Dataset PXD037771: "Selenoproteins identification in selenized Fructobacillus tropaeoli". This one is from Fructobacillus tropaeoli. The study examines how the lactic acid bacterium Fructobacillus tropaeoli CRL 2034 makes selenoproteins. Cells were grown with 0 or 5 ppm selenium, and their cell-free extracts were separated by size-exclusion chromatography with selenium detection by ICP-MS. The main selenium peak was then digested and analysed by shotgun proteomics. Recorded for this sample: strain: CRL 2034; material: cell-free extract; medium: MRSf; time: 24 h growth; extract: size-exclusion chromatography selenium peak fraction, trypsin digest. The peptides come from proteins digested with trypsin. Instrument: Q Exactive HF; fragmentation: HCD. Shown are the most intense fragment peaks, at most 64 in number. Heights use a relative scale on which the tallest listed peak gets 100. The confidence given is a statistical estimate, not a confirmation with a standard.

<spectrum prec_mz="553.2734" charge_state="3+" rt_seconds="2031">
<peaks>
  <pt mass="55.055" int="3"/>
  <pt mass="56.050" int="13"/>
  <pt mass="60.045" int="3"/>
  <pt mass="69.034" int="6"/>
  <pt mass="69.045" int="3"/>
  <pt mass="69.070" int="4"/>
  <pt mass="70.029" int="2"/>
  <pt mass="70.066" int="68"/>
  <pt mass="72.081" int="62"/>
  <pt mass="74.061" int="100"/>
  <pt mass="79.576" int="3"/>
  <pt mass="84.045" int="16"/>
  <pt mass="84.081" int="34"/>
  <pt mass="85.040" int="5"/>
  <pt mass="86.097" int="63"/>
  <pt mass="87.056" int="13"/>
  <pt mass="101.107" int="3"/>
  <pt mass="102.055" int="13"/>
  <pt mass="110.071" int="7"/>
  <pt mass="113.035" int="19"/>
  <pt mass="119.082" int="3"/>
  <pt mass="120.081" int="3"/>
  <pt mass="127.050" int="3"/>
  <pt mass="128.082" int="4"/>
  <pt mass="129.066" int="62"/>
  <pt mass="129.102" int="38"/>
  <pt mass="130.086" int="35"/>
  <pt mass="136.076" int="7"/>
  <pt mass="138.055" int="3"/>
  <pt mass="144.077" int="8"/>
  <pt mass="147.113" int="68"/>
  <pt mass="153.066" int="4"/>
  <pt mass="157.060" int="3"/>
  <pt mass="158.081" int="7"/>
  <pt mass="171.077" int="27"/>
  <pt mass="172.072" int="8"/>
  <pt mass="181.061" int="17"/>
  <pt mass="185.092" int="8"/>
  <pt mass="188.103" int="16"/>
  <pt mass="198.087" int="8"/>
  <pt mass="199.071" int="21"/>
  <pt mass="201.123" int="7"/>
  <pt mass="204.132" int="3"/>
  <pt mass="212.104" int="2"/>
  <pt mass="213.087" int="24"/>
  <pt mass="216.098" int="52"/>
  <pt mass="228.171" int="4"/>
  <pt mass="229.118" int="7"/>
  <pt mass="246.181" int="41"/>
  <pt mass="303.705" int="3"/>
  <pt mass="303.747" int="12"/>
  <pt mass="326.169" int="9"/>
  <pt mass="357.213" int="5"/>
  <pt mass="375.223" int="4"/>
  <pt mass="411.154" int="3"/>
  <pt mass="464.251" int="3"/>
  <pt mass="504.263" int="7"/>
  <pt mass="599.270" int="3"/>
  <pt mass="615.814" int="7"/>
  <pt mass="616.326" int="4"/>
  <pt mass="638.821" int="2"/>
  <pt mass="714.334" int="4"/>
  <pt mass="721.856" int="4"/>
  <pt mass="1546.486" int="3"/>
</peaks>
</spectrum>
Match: TNPDLLNRDDEEVK
Conf.: 90%
PTMs: none; Elemental formula: C68H112N20O28; Error: +1.7 ppm; Matched intensity: 74%; From protein: DNA-directed RNA polymerase subunit beta (rpoB, A0A3F3HHE0); Location: 1173-1186; Taxon: Fructobacillus tropaeoli; Neutral mass: 1656.798 Da; Residues whose order the peaks leave open: T1-N2, P3-D4, L5-D10
Peaks accounted for:
74.061,y_1++
70.066,P immonium
147.113,y_1+
86.097,L/I immonium
72.081,V immonium
216.098,b_2+
246.181,y_2+
129.102,y_1-H2O+
130.086,y_1-NH3+
84.081,K-NH3 immonium
213.087,int(PD)
199.071,b_2-NH3+
188.103,a_2+
84.045,E-H2O immonium
102.055,E immonium
87.056,N immonium
326.169,int(PDL)
198.087,b_2-H2O+
185.092,int(PD-CO)
201.123,int(DL-CO)
615.814,y_10++
229.118,int(DL)
504.263,y_4+
357.213,y_3-H2O+
228.171,y_2-H2O+
375.223,y_3+
721.856,y_12++
101.107,K immonium
411.154,b_4-NH3+
212.104,int(NP)